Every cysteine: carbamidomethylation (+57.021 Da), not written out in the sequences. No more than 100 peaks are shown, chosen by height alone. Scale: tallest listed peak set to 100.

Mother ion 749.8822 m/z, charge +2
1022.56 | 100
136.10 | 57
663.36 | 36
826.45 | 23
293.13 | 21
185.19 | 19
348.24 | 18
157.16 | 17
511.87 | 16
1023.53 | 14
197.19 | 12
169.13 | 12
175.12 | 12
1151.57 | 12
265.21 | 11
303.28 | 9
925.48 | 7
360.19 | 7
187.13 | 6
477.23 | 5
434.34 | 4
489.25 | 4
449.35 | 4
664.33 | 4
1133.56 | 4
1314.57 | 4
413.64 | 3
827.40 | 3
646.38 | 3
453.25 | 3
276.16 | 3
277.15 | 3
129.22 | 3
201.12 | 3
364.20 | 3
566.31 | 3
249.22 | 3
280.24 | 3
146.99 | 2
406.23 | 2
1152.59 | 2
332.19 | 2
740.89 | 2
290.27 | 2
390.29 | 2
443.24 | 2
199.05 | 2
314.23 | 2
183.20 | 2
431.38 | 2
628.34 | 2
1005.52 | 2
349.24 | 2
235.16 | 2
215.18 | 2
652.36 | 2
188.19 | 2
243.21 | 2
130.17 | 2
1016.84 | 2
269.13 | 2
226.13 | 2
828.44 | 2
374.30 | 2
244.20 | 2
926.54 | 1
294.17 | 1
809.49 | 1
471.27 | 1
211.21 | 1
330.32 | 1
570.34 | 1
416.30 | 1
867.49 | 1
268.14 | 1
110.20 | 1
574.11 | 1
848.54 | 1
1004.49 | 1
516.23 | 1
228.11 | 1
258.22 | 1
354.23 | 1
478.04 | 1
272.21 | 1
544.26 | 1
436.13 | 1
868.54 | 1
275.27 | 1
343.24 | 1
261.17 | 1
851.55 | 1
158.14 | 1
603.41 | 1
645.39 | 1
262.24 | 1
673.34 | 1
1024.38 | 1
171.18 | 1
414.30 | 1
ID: ALYEPVYPLYDR (99%)
Molecular formula: C72H103N15O20 | Calculated monoisotopic mass: 1497.7504 Da | Precursor error: -0.4 ppm | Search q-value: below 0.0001 | Source protein: Putative virion structural protein 26 (SPN3US_0259, G5DF02) | Precursor neutral mass: 1497.750 Da | Residues whose order the peaks leave open: A1-L2
Matched peaks:
1022.56: y8
136.10: imm Y
663.36: y5
826.45: y6
185.19: b2
348.24: b3
157.16: a2 or y1-H2O
511.87: y8++
1023.53: y8 isotope
175.12: y1
1151.57: y9
925.48: y7
477.23: b4
449.35: a4
664.33: y5 isotope
1133.56: y9-H2O
1314.57: y10
413.64: y6++
827.40: y6 isotope
646.38: y5-NH3
453.25: y3
566.31: y4
1152.59: y9 isotope
740.89: p-H2O++
290.27: y2
926.54: y7 isotope
478.04: b4 isotope

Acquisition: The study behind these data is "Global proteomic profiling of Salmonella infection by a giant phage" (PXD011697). The biological material was derived from Salmonella phage SPN3US. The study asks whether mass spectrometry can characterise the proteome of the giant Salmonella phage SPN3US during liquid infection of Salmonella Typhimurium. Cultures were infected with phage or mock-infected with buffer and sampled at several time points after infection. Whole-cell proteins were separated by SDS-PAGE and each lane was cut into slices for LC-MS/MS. Sample conditions: material: cells; medium: M9CA medium with glucose. Digestion protease: trypsin. Instrument = Orbitrap Fusion Lumos. Fragment m/z values are accurate only to about 0.5.